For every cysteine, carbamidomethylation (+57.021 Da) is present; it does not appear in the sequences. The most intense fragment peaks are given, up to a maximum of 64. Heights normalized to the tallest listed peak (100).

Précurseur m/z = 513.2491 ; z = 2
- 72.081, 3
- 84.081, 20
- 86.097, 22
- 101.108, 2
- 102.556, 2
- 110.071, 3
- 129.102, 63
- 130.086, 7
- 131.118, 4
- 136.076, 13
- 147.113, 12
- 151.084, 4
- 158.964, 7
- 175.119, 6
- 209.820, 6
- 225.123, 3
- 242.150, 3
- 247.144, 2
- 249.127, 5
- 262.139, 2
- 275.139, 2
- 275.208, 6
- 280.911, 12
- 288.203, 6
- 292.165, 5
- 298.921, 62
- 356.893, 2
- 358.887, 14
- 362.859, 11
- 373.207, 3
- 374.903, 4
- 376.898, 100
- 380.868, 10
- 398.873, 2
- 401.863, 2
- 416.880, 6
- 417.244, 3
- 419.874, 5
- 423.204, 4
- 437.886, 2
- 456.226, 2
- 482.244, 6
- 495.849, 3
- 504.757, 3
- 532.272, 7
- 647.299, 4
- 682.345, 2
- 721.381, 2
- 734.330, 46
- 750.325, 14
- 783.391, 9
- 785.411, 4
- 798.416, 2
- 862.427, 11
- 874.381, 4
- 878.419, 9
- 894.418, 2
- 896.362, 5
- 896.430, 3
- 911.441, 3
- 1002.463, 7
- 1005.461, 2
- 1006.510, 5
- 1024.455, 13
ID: YKSDDEIR, very high
Intensity explained: 24%
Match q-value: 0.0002
Taxon: Nitrososphaera viennensis
Residues whose order the peaks leave open: none
Peak annotations: 175.12 [y1+], 288.20 [y2+], 417.24 [y3+], 532.27 [y4+], 647.30 [y5+], 734.33 [y6+], 862.43 [y7+], 292.17 [b2+], 423.20 [y7-NH3++], 275.14 [b2-NH3+], 84.08 [Imm-K-NH3], 86.10 [Imm-L/I], 101.11 [Imm-K], 136.08 [Imm-Y]

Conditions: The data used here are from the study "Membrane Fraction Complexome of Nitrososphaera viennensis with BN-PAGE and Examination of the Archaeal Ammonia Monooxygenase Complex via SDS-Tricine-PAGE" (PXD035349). Species sampled: Nitrososphaera viennensis EN76. Digest: trypsin. Tandem mass spectra were obtained on Q Exactive HF. Charge deconvolution was applied to those fragments whose charge was readable.